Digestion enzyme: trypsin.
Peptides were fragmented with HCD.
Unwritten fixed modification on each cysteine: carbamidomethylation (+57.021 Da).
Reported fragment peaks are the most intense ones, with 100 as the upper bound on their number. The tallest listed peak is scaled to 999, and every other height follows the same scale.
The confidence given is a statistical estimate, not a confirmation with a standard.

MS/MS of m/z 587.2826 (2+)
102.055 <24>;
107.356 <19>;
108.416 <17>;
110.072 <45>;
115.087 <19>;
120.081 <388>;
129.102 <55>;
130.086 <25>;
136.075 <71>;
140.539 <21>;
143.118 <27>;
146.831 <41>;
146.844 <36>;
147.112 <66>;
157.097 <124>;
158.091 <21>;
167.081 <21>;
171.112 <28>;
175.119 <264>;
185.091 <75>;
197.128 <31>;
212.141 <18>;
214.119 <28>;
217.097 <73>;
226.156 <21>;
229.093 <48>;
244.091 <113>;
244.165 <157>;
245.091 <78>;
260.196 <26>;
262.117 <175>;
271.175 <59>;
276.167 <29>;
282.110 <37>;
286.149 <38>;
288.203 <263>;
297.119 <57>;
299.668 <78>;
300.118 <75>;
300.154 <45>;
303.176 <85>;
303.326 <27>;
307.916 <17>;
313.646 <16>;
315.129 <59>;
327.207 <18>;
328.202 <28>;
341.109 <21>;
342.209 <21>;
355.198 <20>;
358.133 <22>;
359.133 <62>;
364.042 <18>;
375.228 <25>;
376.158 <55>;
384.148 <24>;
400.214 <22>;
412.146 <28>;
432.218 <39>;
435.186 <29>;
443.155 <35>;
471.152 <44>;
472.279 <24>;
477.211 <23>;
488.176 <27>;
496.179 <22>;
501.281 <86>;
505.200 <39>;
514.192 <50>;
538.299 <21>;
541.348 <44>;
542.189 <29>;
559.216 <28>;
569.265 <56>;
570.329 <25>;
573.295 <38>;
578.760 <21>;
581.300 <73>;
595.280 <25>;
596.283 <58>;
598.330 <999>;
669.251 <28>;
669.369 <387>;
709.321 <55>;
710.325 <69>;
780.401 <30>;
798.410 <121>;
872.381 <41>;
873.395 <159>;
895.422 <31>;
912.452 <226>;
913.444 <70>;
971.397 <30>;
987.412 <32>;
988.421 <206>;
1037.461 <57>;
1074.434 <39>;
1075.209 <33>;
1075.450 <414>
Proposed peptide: FNNEAPPQTR
Confidence: 99%
Chemical formula: C50H76N16O17
Monoisotopic mass: 1172.5574 Da
Precursor mass error: -5.8 ppm
Share of listed intensity explained: 49%
Ions assigned:
- y1, 175.119
- y2, 276.167
- y4, 501.281
- y5, 598.330
- y5^2+, 299.668
- y6, 669.369
- y7, 798.410
- y8, 912.452
- b2, 262.117
- b3, 376.158
- b4, 505.200
- y1-NH3, 158.091
- y5-NH3, 581.300
- y7-H2O, 780.401
- y8-NH3, 895.422
- b2-NH3, 245.091
- b3-NH3, 359.133
- b4-NH3, 488.176
- b5-NH3, 559.216
- a4, 477.211
- internal NN, 229.093
- internal NE, 244.091
- internal NEA-H2O, 297.119
- internal NEA, 315.129
- internal NNE, 358.133
- immonium E, 102.055
- immonium F, 120.081